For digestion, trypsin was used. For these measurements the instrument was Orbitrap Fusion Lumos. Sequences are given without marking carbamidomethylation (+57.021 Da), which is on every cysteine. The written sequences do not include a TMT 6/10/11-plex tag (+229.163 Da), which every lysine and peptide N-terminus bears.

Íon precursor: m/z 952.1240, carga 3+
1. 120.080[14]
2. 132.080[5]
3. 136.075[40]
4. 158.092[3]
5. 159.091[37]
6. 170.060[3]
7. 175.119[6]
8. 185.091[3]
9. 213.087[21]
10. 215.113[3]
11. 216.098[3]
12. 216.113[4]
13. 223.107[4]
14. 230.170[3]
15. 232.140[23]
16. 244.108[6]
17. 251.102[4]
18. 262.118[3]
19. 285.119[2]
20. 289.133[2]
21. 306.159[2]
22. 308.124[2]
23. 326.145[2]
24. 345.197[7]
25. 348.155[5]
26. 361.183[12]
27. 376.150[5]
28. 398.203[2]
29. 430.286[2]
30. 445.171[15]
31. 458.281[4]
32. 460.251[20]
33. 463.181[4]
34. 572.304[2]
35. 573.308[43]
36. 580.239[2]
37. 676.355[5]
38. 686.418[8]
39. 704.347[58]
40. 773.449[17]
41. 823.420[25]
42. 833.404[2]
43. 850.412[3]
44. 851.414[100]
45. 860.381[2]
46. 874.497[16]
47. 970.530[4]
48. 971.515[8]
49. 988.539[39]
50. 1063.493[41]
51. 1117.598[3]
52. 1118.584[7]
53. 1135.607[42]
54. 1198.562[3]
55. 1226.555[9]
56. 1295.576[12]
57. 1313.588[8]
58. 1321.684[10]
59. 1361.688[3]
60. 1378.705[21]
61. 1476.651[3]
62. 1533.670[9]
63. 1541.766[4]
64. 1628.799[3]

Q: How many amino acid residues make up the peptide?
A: The peptide has 22 residues.

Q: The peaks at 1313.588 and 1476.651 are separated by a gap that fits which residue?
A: The peaks are 163.063 apart, matching tyrosine (Y) with residue mass 163.063.

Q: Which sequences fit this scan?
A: {"DLDMFPDYSYGWFNTSLIVEGR": "99%"}

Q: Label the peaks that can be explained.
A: 175.12 = y(1) | 232.14 = y(2) | 361.18 = y(3) | 460.25 = y(4) | 686.42 = y(6) | 773.45 = y(7) | 874.50 = y(8) | 988.54 = y(9) | 1135.61 = y(10) | 1321.68 = y(11) | 1378.71 = y(12) | 1541.77 = y(13) | 1628.80 = y(14) | 345.20 = b(1) | 458.28 = b(2) | 573.31 = b(3) | 704.35 = b(4) | 851.41 = b(5) | 1063.49 = b(7) | 1226.56 = b(8) | 1313.59 = b(9) | 1476.65 = b(10) | 1533.67 = b(11) | 158.09 = y(1)-NH3 | 215.11 = y(2)-NH3 | 970.53 = y(9)-H2O | 971.52 = y(9)-NH3 | 1117.60 = y(10)-H2O | 1118.58 = y(10)-NH3 | 1361.69 = y(12)-NH3 | 833.40 = b(5)-H2O | 1295.58 = b(9)-H2O | 430.29 = a(2) | 676.36 = a(4) | 823.42 = a(5) | 1198.56 = a(8) | 185.09 = internal-PD-CO | 213.09 = internal-PD | 216.10 = internal-NT | 216.11 = internal-GW-CO | 223.11 = internal-YS-CO | 244.11 = internal-GW | 251.10 = internal-YS | 262.12 = internal-FN | 308.12 = internal-SYG | 376.15 = internal-PDY | 463.18 = internal-PDYS | 120.08 = immonium F | 136.08 = immonium Y | 159.09 = immonium W | 230.17 = tag ion